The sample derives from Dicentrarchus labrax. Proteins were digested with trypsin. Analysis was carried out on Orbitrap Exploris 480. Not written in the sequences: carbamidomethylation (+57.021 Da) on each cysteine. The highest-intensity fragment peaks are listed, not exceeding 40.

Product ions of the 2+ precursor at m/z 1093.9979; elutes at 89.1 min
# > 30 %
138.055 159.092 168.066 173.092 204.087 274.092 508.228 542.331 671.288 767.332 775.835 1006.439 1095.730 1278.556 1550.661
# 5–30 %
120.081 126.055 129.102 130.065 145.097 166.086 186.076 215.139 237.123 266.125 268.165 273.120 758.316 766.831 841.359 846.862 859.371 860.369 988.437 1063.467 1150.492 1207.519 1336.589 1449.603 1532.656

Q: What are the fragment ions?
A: 120.081 immonium F, 145.097 internal TA-CO, 159.092 immonium W, 166.086 y1, 173.092 internal TA, 215.139 internal LT, 237.123 y2, 266.125 b2, 273.120 internal GNT, 508.228 b5, 671.288 b6, 758.316 b7, 766.831 b16-H2O²⁺, 767.332 b16-H2O²⁺ isotope, 775.835 b16²⁺, 841.359 b8-H2O, 859.371 b8, 860.369 b17-NH3²⁺, 988.437 b9-H2O, 1006.439 b9, 1063.467 b10, 1150.492 b11, 1207.519 b12, 1278.556 b13, 1449.603 b15, 1532.656 b16-H2O, 1550.661 b16

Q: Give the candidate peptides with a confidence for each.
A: HQNGAYSTFGSGAGNTWLTAF, probability 99%

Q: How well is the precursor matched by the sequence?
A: Calc. m/z 1093.9981, error -0.2 ppm.

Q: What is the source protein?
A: Alpha-2-macroglobulin (LOC127362163, A0A8P4KEH9), residues 1038 to 1058 (shared; other genes: 11).

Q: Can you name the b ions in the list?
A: b2, b5, b6, b7, b8, b9, b10, b11, b12, b13, b15 and b16.